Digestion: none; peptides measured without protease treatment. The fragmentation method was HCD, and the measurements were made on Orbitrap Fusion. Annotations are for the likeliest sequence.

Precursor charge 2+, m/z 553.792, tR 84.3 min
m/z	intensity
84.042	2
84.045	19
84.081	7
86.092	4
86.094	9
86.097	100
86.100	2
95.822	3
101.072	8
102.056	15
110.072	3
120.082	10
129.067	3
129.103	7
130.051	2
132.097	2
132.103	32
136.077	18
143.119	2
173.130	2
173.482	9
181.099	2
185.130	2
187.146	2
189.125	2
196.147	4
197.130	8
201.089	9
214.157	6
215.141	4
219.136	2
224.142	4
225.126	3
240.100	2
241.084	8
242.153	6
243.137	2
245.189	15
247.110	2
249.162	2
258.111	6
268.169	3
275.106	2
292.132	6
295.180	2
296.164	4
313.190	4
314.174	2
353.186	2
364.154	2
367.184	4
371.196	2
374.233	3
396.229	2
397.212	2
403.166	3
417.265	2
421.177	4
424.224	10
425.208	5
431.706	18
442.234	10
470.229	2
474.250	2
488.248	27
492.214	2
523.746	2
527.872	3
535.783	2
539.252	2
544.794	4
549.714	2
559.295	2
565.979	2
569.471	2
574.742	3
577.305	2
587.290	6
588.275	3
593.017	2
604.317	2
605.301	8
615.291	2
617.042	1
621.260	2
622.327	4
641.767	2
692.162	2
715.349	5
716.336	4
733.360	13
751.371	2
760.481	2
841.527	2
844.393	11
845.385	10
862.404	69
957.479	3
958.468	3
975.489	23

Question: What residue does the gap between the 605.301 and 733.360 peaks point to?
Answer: The gap equals 128.059 and corresponds to glutamine (Q), which has a residue mass of 128.059.

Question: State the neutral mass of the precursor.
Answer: 1105.569 Da, found by subtracting 1.00728 from the m/z and multiplying the difference by 2.

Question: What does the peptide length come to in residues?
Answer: Residues: 9.

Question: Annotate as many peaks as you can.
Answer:
immonium L/I: 86.097
b7: 862.404
y1: 132.103
b8: 975.489
immonium E-H2O: 84.045
immonium Y: 136.077
immonium E: 102.056
y2: 245.189
b6: 733.360
b7-H2O: 844.393
b7-NH3: 845.385
b4: 442.234
b4-H2O: 424.224
AE internal: 201.089
b5: 605.301
a1: 101.072
YQ internal: 292.132
a2: 214.157
QE internal: 258.111
b2: 242.153
b5-H2O: 587.290
b4-NH3: 425.208
b6-H2O: 715.349
precursor-H2O 2+: 544.794
b3-NH3: 296.164
EL-CO internal: 215.141
EYQ internal: 421.177
b6-NH3: 716.336
b2-H2O: 224.142
b3: 313.190
y3: 374.233
b5-NH3: 588.275
b8-NH3: 958.468
b2-NH3: 225.126
b8-H2O: 957.479
EYQ-H2O internal: 403.166
AEY internal: 364.154
EL internal: 243.137
b3-H2O: 295.180
a5: 577.305
QE-H2O internal: 240.100
QEL-H2O internal: 353.186
QEL internal: 371.196
LAE internal: 314.174
AEYQ internal: 492.214
LA internal: 185.130

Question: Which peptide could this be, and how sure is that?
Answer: QLAEYQELL [0.99]